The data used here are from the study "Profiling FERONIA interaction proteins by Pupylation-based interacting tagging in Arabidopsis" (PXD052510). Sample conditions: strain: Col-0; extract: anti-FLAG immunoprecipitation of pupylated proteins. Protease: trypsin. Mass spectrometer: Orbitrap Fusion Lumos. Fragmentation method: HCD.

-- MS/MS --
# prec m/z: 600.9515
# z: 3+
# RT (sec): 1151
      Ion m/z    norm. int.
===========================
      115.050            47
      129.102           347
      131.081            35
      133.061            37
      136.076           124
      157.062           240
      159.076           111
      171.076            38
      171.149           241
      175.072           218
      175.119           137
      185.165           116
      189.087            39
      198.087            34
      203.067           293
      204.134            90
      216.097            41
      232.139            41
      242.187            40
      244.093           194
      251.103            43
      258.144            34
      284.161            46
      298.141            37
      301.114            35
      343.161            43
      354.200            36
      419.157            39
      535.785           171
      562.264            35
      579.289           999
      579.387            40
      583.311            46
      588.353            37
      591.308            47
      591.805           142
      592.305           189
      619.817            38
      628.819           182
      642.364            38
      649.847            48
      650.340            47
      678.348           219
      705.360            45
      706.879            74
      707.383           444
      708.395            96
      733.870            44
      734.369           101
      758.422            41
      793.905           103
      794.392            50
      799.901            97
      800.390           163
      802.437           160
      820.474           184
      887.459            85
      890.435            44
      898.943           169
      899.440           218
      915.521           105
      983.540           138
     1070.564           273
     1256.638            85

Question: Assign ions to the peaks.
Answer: 175.12: y1 +R, 232.14: y2 +G, 579.29: y5 +PSY, 707.38: y6 +K, 354.20: y6^2+, 820.47: y7 +I, 983.54: y8 +Y, 1070.56: y9 +S, 535.79: y9^2+, 1256.64: y10 +E[Carbamidomethyl], 628.82: y10^2+, 678.35: y11^2+ +V, 799.90: y13^2+ +DQ, 203.07: b2 +SD, 562.26: y5-NH3, 619.82: y10-H2O^2+, 733.87: y12-NH3^2+, 175.07: a2, 216.10: internal-DQ-CO, 242.19: internal-IK, 244.09: internal-DQ, 251.10: internal-SY, 343.16: internal-DQV, 136.08: imm Y

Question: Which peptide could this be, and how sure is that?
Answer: SDDQVE[Carbamidomethyl]SYIKPSYGR, probability 90%

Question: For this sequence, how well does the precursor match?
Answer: The calculated m/z comes out at 600.9515, for an error of 0.0 ppm.

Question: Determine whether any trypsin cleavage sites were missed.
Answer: No missed sites.